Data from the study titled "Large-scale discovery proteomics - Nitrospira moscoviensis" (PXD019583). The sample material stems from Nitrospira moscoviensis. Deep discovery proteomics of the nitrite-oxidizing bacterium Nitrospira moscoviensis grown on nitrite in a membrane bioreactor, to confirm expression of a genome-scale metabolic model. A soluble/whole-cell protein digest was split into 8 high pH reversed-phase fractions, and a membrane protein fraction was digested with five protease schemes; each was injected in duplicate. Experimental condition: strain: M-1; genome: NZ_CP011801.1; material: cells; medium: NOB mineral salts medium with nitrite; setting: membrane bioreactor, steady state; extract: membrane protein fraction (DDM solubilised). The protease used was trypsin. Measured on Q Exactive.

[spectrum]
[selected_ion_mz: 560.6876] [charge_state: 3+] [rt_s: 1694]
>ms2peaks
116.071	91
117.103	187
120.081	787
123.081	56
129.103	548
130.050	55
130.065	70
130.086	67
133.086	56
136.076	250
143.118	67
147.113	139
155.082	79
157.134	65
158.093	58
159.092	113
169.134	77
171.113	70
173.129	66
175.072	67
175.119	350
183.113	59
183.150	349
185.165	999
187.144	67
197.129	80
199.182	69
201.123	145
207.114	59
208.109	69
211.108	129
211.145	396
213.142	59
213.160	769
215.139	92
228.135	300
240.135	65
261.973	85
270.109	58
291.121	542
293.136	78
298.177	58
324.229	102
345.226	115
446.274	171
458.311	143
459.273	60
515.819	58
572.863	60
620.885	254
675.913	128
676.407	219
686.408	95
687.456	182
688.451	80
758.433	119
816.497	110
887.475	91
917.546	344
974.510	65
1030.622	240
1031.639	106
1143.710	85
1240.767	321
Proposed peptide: VLVQPLLTEKITGLR [very high]
Modifications: none; Elemental formula: C77H138N20O21; Monoisotopic mass: 1679.0345 Da; Error: +3.8 ppm; Bond coverage: 10 of 14; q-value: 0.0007; From protein: Large ribosomal subunit protein uL23 (rplW, A0A0K2G9I7); Residues: 8-22; Protein's organism: Nitrospira moscoviensis; Precursor neutral mass: 1679.041 Da; Specificity: one end was not made by the enzyme; Residues whose order the peaks leave open: V1-L2, V3-Q4, K10-I11, G13-L14
Peak identities: 143.118 = int(GL-28), 158.093 = y1-17, 171.113 = int(GL), 175.119 = y1, 183.150 = int(PL-28), 185.165 = a2, 187.144 = int(LT-28), 197.129 = int(LT-18), 211.145 = int(PL), 213.160 = b2, 215.139 = int(LT), 228.135 = int(VQ), 324.229 = int(PLL), 345.226 = y3, 446.274 = y4, 459.273 = y8^2+, 515.819 = y9^2+, 620.885 = y11^2+, 675.913 = y12-18^2+, 676.407 = y12-17^2+, 687.456 = y6, 816.497 = y7, 917.546 = y8, 1030.622 = y9, 1143.710 = y10, 1240.767 = y11